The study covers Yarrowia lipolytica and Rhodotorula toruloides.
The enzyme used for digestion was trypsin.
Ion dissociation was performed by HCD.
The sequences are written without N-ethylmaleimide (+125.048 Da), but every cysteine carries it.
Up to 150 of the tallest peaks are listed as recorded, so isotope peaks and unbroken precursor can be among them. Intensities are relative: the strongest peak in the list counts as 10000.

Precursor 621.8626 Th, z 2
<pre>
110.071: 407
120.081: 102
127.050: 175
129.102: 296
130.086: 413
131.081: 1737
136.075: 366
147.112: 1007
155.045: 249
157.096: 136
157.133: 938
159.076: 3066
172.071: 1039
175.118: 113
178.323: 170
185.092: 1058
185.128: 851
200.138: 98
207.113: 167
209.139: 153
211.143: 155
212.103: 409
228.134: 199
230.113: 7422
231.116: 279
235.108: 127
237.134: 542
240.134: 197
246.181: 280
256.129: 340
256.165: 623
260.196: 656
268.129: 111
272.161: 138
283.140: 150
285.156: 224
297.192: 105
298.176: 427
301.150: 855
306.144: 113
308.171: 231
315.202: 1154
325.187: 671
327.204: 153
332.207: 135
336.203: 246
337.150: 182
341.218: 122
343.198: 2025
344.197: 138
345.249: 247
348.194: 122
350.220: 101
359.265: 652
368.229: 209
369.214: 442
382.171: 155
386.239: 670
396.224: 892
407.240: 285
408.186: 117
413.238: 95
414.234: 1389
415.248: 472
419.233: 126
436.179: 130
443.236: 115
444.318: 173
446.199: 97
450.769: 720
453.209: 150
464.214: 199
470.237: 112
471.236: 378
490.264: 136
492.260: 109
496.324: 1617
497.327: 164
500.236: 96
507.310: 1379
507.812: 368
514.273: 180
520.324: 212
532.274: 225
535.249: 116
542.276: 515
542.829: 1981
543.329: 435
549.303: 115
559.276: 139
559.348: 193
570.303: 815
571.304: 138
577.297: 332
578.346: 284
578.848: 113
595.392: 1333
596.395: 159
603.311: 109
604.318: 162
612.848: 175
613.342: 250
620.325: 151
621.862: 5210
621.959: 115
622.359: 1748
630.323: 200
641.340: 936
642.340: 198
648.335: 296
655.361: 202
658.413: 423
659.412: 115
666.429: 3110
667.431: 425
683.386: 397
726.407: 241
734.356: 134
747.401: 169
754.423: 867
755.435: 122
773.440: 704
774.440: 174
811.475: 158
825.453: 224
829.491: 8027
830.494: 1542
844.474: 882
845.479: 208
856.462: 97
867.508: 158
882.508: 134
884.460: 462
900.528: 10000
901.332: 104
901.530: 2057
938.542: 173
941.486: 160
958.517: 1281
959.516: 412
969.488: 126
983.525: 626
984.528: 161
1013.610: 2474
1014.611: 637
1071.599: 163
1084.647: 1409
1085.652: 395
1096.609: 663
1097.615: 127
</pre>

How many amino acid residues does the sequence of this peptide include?
It has 12 residues.

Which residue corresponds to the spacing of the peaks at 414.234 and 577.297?
Between the peaks lies a gap of 163.063, matching tyrosine (Y), for which the residue mass is 163.063.

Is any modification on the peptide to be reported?
No modification to report.

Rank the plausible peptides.
SAALAYAVHVLK [near certain, 99%]

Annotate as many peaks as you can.
900.528 -> y8, 829.491 -> y7, 230.113 -> b3, 621.862 -> parent++, 666.429 -> y6, 159.076 -> b2, 1013.610 -> y9, 901.530 -> y8 13C, 343.198 -> b4, 542.829 -> y10++, 622.359 -> parent++ 13C, 131.081 -> a2, 496.324 -> y4, 830.494 -> y7 13C, 1084.647 -> y10, 414.234 -> b5, 507.310 -> y9++, 595.392 -> y5, 315.202 -> a4, 147.112 -> y1, 157.133 -> AL-CO internal, 396.224 -> b5-H2O, 185.128 -> AL internal, 450.769 -> y8++, 325.187 -> b4-H2O, 386.239 -> a5, 1096.609 -> b11, 260.196 -> y2, 359.265 -> y3, 1014.611 -> y9 13C, 983.525 -> b10, 256.165 -> AAL internal, 237.134 -> VH internal, 415.248 -> y7++, 884.460 -> b9, 543.329 -> y10++ 13C, 667.431 -> y6 13C, 130.086 -> y1-NH3, 212.103 -> b3-H2O, 110.071 -> imm(H), 1085.652 -> y10 13C, 471.236 -> YAVH internal, 507.812 -> y9++ 13C, 136.075 -> imm(Y), 577.297 -> b6, 129.102 -> y1-H2O, 648.335 -> b7, 407.240 -> AVHV internal, 578.346 -> y11++, 231.116 -> b3 13C, 336.203 -> VHV internal, 308.171 -> AVH internal, 630.323 -> b7-H2O, 747.401 -> b8, 207.113 -> AY-CO internal, 497.327 -> y4 13C, 984.528 -> b10 13C, 596.395 -> y5 13C, 327.204 -> AALA internal, 209.139 -> VH-CO internal, 1097.615 -> b11 13C, 235.108 -> AY internal, 348.194 -> LAY internal, 549.303 -> a6, 578.848 -> y11++ 13C, 306.144 -> AYA internal, 350.220 -> HVL internal, 856.462 -> a9

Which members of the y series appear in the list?
y1, y2, y3, y4, y5, y6, y7, y8, y9, y10 and y11.

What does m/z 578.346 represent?
m/z 578.346, ion y11++, the last 11 residues (AALAYAVHVLK), charge 2+.

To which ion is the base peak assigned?
Assignment for m/z 900.528: y8, i.e. the last 8 residues (AYAVHVLK), charge 1+.